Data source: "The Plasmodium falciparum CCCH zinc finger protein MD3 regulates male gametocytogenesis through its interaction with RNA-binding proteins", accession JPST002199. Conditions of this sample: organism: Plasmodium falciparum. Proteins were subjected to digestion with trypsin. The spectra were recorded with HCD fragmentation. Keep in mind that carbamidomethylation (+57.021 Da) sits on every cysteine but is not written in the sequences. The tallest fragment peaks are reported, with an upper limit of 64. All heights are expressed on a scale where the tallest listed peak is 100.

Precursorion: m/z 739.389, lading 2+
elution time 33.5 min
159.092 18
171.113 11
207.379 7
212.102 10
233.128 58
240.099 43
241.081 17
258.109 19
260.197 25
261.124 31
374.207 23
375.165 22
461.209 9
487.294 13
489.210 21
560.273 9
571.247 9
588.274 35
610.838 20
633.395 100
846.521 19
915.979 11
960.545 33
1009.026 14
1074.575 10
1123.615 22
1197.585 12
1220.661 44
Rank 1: EQPYNNVPYILK (high)
PTMs: none
Chemical formula: C69H104N16O20
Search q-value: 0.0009
Neutral mass: 1476.763 Da
Order taken from the database: E1-Q2, N5-V7, P8-I10, L11-K12
Marked peaks: 233.128 internal PY-CO, 240.099 b(2)-H2O, 241.081 b(2)-NH3, 258.109 b(2), 260.197 y(2), 261.124 internal PY, 374.207 internal PYI, 375.165 internal PYN, 487.294 internal PYIL, 489.210 internal PYNN, 588.274 internal PYNNV, 610.838 y(10) 2+, 633.395 y(5), 960.545 y(8), 1123.615 y(9), 1220.661 y(10)